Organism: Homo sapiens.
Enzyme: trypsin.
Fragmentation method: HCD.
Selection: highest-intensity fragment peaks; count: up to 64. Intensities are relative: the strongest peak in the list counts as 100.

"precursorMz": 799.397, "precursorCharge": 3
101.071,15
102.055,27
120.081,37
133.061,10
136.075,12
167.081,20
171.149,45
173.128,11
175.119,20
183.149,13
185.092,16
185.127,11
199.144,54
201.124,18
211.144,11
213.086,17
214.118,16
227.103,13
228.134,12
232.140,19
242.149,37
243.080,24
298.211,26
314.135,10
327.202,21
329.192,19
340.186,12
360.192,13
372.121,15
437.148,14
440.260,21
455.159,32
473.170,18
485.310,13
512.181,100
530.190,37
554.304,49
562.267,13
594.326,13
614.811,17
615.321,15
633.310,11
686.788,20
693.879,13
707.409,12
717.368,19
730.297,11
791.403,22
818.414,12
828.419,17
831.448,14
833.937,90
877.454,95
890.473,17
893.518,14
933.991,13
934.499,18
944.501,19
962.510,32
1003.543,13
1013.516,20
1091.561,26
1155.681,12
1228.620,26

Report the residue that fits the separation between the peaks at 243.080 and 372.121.
The spacing of 129.041 matches glutamate (E), whose residue mass is 129.043.

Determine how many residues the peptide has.
It contains 21 residues.

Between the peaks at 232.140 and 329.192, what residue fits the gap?
The interval measures 97.052 and matches proline (P), residue mass 97.053.

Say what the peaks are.
175.119 y1 +R, 232.140 y2 +G, 329.192 y3 +P, 554.304 y5 +PQ, 717.368 y6 +Y, 944.501 y8 +NL, 1091.561 y9 +F, 1228.620 y10 +H, 614.811 y10(2+), 833.937 y14(2+), 877.454 y15(2+) +S, 933.991 y16(2+) +L, 962.510 y17(2+) +G, 243.080 b2 +(-17.03)-QM, 372.121 b3 +E, 473.170 b4 +T, 530.190 b5 +G, 455.159 b4-18, 512.181 b5-18, 167.081 int. SP-18, 173.128 int. LS-28, 185.092 int. SP, 201.124 int. LS, 227.103 int. PE, 228.134 int. NL, 314.135 int. SPE, 340.186 int. PEI, 101.071 Q immonium, 102.055 E immonium, 120.081 F immonium, 136.075 Y immonium, 934.499 y16(2+) 13C

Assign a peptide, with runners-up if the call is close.
1) (-17.03)-QMETGLSPEIVHFNLYPQPGR (prob. 0.99)